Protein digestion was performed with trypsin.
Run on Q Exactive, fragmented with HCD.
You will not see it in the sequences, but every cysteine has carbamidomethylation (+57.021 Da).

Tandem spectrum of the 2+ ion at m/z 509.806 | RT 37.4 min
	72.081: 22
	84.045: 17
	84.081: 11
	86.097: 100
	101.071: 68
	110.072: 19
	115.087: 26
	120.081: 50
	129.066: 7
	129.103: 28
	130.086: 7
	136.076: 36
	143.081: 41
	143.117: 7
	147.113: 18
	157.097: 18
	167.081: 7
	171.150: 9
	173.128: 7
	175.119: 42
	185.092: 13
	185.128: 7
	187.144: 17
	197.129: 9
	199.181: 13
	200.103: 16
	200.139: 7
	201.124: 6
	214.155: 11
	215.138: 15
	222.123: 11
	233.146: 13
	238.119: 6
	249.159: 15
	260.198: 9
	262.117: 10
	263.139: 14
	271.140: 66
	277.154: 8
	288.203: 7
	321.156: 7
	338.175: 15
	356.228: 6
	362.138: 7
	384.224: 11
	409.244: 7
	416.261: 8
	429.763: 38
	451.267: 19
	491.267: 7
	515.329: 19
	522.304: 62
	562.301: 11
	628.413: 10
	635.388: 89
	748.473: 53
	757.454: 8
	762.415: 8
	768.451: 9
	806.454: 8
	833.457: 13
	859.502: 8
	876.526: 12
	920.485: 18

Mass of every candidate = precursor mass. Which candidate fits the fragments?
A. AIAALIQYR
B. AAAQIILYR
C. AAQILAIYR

Best fit: C
Matched b and y ions stand at 2 for A, 4 for B and 9 for C.

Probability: 0.99
Assignments: 84.045 = imm. Q-NH3; 86.097 = imm. L/I; 101.071 = imm. Q; 115.087 = a2; 136.076 = imm. Y; 143.081 = b2; 175.119 = y1; 185.128 = internal LA; 200.103 = internal AQ; 249.159 = internal IY-CO; 271.140 = b3; 277.154 = internal IY; 321.156 = y2-NH3; 356.228 = a4; 384.224 = b4; 451.267 = y3; 522.304 = y4; 635.388 = y5; 748.473 = y6; 859.502 = y7-NH3; 876.526 = y7
Probable co-eluting peptide: FNEIVQLR, 2+, precursor 509.79. Ions: 262.117 = b2; 288.203 = y2; 416.261 = y3; 515.329 = y4; 628.413 = y5; 757.454 = y6